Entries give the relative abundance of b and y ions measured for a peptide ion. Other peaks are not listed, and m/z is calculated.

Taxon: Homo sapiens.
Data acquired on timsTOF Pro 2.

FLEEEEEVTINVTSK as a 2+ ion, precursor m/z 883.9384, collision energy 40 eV
234.145	63	y2
261.160	27	b2
335.193	63	y3
390.202	49	b3
434.261	37	y4
519.245	29	b4
548.304	62	y5
648.288	27	b5
661.388	26	y6
762.436	100	y7
777.330	11	b6
861.504	51	y8
906.373	31	b7
990.547	49	y9
1005.441	27	b8
1106.489	25	b9
1119.589	46	y10
1248.632	55	y11
1377.674	52	y12

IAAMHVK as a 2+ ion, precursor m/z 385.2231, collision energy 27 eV
246.181	9	y2
256.166	9	b3
383.240	61	y3
514.281	45	y4
524.265	9	b5
585.318	71	y5
623.333	14	b6
656.355	100	y6

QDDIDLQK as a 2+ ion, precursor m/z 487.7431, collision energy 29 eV
244.093	44	b2
275.171	36	y2
359.120	29	b3
388.255	56	y3
472.204	36	b4
503.282	100	y4
587.231	9	b5
616.366	42	y5
700.315	21	b6
731.393	44	y6
828.373	20	b7
846.420	25	y7

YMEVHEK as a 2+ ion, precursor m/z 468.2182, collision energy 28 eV
276.155	26	y2
295.111	42	b2
413.214	100	y3
424.154	26	b3
512.283	64	y4
523.222	9	b4
641.325	72	y5
660.281	34	b5
772.366	64	y6

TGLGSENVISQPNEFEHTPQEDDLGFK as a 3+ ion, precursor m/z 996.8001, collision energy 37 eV
351.203	53	y3
412.195	74	y7²⁺
464.287	51	y4
545.257	21	b6
579.314	43	y5
643.804	100	y11²⁺
659.299	45	b7
758.368	94	b8
871.452	21	b9
920.429	21	b17²⁺
951.929	66	y16²⁺
958.484	23	b10
970.953	83	b18²⁺
1015.958	49	y17²⁺
1048.495	81	y9
1059.474	66	y18²⁺
1116.016	51	y19²⁺
1149.542	47	y10
1222.572	43	y21²⁺
1319.599	89	b24²⁺